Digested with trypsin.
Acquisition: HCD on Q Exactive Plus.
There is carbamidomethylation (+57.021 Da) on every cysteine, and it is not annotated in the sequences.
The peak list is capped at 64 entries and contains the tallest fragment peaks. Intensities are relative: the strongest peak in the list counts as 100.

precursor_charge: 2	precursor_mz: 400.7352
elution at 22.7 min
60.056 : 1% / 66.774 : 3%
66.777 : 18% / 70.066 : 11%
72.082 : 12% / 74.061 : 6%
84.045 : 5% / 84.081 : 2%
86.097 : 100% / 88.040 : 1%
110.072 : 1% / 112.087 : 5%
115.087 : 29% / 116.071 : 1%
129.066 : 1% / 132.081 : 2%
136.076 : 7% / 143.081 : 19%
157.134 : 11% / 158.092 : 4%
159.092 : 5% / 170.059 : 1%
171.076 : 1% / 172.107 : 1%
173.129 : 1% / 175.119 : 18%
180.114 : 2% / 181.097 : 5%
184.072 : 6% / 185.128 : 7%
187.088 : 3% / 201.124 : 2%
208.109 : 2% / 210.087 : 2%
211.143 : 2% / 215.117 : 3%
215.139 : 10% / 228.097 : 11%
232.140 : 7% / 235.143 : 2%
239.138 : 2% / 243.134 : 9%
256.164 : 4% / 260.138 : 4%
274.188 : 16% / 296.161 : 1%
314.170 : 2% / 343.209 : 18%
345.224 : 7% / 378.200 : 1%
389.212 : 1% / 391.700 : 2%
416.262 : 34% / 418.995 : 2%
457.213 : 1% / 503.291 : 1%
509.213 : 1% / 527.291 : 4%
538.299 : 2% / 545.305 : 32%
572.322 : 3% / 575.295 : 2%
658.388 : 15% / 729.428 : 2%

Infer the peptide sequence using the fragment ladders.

The neutral mass calculated from the precursor m/z 400.7352 and charge 2+ is 799.456 Da.

y ladder, read from the C-terminal end, beginning with water plus a proton (19.018):
y1 175.119: +156.101 = R
y2 232.140: +57.021 = G
y3 345.224: +113.084 = L/I
y4 416.262: +71.038 = A
y5 545.305: +129.043 = E
y6 658.388: +113.083 = L/I
y7 729.428: +71.040 = A
From the final y ion to the whole peptide (MH+): 71.04 = A

We read the b series from the N-terminus, starting from a proton (1.007):
b2 143.081: +142.074 = maybe A + A
b3 256.164: +113.083 = L/I

The sequence assigned to this spectrum is AALEALGR, and its computed mass is 799.455 Da. The mass differences alone cannot distinguish L from I.

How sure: 0.99
What each peak is: 86.097 is imm L/I | 416.262 is y4 | 545.305 is y5 | 115.087 is a2 | 143.081 is b2 | 175.119 is y1 | 658.388 is y6 | 157.134 is int. AL-CO | 215.139 is int. LE-CO | 243.134 is int. LE | 345.224 is y3 | 232.140 is y2 | 185.128 is int. AL | 84.045 is imm E-H2O | 112.087 is imm R-NH3 | 158.092 is y1-NH3 | 527.291 is y5-H2O | 256.164 is b3 | 215.117 is y2-NH3 | 314.170 is int. ALE | 729.428 is y7 | 296.161 is int. ALE-H2O